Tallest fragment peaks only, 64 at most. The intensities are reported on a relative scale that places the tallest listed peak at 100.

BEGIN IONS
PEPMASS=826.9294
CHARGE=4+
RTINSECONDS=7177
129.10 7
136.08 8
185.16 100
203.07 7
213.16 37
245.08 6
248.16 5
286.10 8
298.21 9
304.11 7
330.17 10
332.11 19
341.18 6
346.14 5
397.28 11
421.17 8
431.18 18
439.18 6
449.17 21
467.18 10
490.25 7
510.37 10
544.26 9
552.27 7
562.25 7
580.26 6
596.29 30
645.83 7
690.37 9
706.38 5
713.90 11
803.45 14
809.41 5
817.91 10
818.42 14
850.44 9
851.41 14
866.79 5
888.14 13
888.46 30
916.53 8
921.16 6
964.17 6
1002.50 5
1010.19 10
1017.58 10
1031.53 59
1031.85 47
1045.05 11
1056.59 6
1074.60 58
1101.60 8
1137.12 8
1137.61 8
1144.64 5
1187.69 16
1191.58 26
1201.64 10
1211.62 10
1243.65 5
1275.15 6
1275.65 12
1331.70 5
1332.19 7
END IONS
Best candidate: VISDEVLM[Oxidation]EAISLLKDEIVPDKGTSNPGYR (prob. 99%)
PTMs: oxidation on M8
Calculated monoisotopic mass: 3303.6908 Da
Error: -0.7 ppm
Share of listed intensity explained: 55%
Bond coverage: 15 of 29
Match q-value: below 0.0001
Precursor neutral mass: 3303.688 Da
Order not shown by the fragments: V1-I2, S12-L14, K15-I18, P20-D21, G23-R30
Fragment ions: 136.08 = Imm-Y; 185.16 = a2; 203.07 = int(SD); 213.16 = b2; 245.08 = int(DE); 332.11 = int(SDE); 341.18 = int(PDK); 431.18 = int(SDEV); 490.25 = y9²⁺; 544.26 = b5; 596.29 = y11²⁺; 645.83 = y12²⁺; 850.44 = y23³⁺; 851.41 = y8; 888.14 = y24³⁺; 888.46 = y16²⁺; 921.16 = y25³⁺; 964.17 = y26³⁺; 1002.50 = y27³⁺; 1031.53 = y28³⁺; 1045.05 = y19²⁺; 1101.60 = y20²⁺; 1137.12 = y21²⁺; 1191.58 = y11; 1201.64 = y22²⁺; 1275.15 = y23²⁺; 1275.65 = y23²⁺ isotope; 1331.70 = y24²⁺

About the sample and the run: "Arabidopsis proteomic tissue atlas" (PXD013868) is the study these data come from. Origin (species): Arabidopsis thaliana. The sample: strain: Columbia-0; genotype: wild type. The digesting enzyme was trypsin. Note that the data were acquired on Q Exactive HF with HCD fragmentation.